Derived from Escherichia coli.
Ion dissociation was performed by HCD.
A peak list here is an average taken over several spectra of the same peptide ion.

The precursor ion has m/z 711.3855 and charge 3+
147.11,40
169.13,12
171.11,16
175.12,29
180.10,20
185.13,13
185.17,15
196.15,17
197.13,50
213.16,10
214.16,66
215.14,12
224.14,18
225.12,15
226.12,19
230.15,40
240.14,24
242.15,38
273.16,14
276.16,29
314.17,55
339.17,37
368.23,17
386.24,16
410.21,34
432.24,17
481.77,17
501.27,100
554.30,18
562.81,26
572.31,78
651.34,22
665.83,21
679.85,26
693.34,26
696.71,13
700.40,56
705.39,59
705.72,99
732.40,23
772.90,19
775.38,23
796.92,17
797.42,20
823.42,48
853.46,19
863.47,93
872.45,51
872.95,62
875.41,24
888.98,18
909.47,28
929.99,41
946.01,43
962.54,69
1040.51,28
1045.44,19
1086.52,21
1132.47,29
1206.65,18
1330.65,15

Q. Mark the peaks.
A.
* 147.11 = y1
* 185.13 = int(AL)
* 185.17 = int(IV-28)
* 213.16 = int(IV)
* 214.16 = a2
* 224.14 = b2-18
* 225.12 = b2-17
* 226.12 = int(PQ)
* 242.15 = b2
* 276.16 = y2
* 314.17 = int(ALE)
* 339.17 = b3-17
* 410.21 = b4-17
* 432.24 = y7^2
* 481.77 = y8^2
* 501.27 = y4
* 554.30 = y5-18
* 572.31 = y5
* 651.34 = b6-18
* 700.40 = y6
* 705.39 = p-18^3
* 705.72 = p-17^3
* 732.40 = y12^2
* 796.92 = y13^2
* 797.42 = y13^2 isotope
* 853.46 = y14^2
* 863.47 = y7
* 888.98 = y15^2
* 909.47 = b8-17
* 946.01 = y16^2
* 962.54 = y8
* 1040.51 = b9-17
* 1206.65 = y10

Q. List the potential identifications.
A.
#1 QLNALEKEMIVYKAPQEK [almost certain, 99%]

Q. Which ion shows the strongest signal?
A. m/z 501.27 corresponds to y4, i.e. the last 4 residues (PQEK), charge 1+.